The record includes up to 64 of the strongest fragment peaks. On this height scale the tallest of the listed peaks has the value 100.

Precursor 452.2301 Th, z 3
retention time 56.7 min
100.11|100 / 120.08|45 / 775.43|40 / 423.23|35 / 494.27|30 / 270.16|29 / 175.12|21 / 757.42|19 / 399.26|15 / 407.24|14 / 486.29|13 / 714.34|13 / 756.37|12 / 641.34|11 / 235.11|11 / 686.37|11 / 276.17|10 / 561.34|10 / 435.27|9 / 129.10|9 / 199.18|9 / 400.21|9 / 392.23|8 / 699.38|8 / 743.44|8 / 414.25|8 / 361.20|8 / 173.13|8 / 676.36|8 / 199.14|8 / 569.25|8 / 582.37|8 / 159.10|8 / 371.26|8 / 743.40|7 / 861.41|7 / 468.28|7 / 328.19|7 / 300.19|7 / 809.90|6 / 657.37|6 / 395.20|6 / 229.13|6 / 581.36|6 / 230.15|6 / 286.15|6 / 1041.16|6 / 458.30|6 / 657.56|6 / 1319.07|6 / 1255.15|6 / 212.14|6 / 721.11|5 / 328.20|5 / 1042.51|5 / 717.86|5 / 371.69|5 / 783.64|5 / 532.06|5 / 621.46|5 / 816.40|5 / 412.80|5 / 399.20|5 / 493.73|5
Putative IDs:
1) AKQEAADFAFTR, probability 99%
Modifications: none
Calculated mass: 1353.6677 Da
Error: +0.6 ppm
Share of listed intensity explained: 26%
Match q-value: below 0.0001
Source protein: BRO1 domain-containing protein (CHLRE_01g004350v5, A0A2K3E4X9)
Residues: 694-705
Observed mass: 1353.668 Da
Residues the ladder does not order: A1-Q3, E4-A6
Labelled peaks: imm(F) (120.08); y1 (175.12); y2 (276.17); b3 (328.20); y3 (423.23); y4 (494.27); y5 (641.34); b7 (714.34); y6 (756.37); b8 (861.41)

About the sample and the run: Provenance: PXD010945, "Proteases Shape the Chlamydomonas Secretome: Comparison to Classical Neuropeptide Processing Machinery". Species sampled: Chlamydomonas reinhardtii. Soluble secretome of mating Chlamydomonas reinhardtii gametes (plus and minus mixed) was analysed to find proteases and cleaved extracellular matrix proteins such as pherophorins. Proteins were fractionated by SDS-PAGE gel slices and identified by LC-MS/MS. Runs are replicate secretome preparations without a comparison between conditions. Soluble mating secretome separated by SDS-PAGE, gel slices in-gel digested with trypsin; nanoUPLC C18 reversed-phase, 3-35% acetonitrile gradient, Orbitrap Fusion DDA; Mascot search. Experimental condition: material: soluble secretome of mating gametes; extract: SDS-PAGE gel slice, tryptic digest. enzyme=trypsin. Instrument for these spectra: Orbitrap Fusion.